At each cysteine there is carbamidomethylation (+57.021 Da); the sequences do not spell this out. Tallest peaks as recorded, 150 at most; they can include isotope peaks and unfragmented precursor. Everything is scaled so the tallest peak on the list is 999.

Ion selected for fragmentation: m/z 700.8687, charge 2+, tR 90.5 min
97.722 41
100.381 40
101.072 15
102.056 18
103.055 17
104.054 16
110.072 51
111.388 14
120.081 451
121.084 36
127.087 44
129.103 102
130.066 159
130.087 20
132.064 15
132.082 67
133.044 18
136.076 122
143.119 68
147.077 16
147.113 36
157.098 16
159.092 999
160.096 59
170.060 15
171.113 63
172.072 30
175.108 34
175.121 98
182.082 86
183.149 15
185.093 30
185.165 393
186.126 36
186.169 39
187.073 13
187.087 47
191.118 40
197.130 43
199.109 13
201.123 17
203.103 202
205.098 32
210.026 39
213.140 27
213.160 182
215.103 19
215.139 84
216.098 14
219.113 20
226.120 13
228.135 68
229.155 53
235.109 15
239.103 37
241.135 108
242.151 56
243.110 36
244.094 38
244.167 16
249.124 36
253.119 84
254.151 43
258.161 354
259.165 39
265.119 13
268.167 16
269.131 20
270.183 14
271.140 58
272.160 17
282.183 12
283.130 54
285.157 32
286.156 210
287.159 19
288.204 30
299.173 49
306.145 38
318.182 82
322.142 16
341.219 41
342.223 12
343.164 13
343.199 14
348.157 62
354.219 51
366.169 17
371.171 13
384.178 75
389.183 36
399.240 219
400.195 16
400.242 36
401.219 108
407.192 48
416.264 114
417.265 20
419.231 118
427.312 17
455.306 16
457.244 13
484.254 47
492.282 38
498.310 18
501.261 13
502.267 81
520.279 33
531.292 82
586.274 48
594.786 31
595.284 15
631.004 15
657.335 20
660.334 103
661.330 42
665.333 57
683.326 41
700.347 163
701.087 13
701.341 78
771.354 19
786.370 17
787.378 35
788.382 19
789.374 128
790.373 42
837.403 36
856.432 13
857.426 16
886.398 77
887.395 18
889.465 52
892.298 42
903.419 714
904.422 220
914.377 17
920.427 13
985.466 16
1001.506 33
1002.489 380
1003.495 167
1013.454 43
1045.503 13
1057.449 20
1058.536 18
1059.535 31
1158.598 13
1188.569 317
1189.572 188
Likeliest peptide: LVWVNEEDQLR (confident, 99%)
Mods: none
Formula: C62H97N17O20
Theoretical neutral mass: 1399.7096 Da
Mass error: +9.5 ppm
Share of listed intensity explained: 53%
Backbone bonds with an ion: 9 of 10
Observed mass: 1399.723 Da
Cleavage: one end was not made by the enzyme
Stretches of unproven order: L1-V2
Peaks accounted for:
- immonium Q, 101.072
- immonium E, 102.056
- immonium W, 159.092
- immonium W 13C, 160.096
- y1, 175.121
- a2, 185.165
- a2 13C, 186.169
- b2, 213.160
- internal NE-28, 216.098
- internal QL, 242.151
- internal NE, 244.094
- internal VW-28, 258.161
- internal VW-28 13C, 259.165
- internal VW, 286.156
- internal VW 13C, 287.159
- y2, 288.204
- internal VNE, 343.164
- b3, 399.240
- b3 13C, 400.242
- y3, 416.264
- y3 13C, 417.265
- b4, 498.310
- y4, 531.292
- y9-17^2+, 586.274
- y9^2+, 594.786
- y9^2+ 13C, 595.284
- y5, 660.334
- y6, 789.374
- y6 13C, 790.373
- y7-17, 886.398
- y7-17 13C, 887.395
- y7, 903.419
- y7 13C, 904.422
- b8, 985.466
- y8, 1002.489
- y8 13C, 1003.495
- y9, 1188.569
- y9 13C, 1189.572

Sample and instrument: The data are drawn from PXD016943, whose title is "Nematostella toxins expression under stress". The sample was obtained from Nematostella vectensis. Conditions of this sample: material: whole polyps (3 females pooled); strain: North Carolina population; treatment: control (20 °C, normal conditions). The protease here was trypsin. MS/MS on Q Exactive, fragmentation by HCD.